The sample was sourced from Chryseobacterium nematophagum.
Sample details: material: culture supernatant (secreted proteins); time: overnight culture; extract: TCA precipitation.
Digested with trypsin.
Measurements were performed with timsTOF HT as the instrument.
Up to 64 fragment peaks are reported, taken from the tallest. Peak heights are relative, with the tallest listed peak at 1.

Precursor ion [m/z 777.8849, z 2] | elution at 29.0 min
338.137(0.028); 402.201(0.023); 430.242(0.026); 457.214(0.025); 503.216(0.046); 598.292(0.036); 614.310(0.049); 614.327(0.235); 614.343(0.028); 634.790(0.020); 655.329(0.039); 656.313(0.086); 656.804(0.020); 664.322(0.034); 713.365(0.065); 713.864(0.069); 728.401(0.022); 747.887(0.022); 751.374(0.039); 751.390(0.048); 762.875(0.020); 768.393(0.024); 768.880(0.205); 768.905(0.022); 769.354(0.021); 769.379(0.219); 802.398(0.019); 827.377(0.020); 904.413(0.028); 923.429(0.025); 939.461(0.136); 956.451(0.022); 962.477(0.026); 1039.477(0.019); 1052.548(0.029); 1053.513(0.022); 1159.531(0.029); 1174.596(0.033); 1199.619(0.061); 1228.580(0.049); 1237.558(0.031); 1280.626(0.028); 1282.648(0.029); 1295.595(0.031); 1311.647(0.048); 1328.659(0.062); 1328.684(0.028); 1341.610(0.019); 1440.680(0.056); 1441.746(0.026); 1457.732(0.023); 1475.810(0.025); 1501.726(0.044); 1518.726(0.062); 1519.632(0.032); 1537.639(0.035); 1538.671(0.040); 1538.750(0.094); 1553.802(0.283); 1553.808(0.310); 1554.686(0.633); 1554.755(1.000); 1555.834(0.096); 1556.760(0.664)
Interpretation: Q[+0.9840]PEFLSTHPSPGTR
Match confidence: 95%
PTMs: deamidation on Q1; Formula: C68H103N19O23; Error: +5.0 ppm; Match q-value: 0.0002; Residues the ladder does not order: S6-T7, P9-S10, P11-R14
Peaks accounted for: 1554.755 (precursor); 614.327 (y6); 769.379 (precursor-H2O++ isotope); 768.880 (precursor-H2O++); 939.461 (y9); 713.864 (y13++ isotope); 713.365 (y13++); 1328.659 (y12); 1199.619 (y11); 1311.647 (y12-NH3); 751.390 (y7); 503.216 (b4); 598.292 (b5-H2O); 1052.548 (y10); 338.137 (b3-H2O); 430.242 (y4); 923.429 (b8-H2O)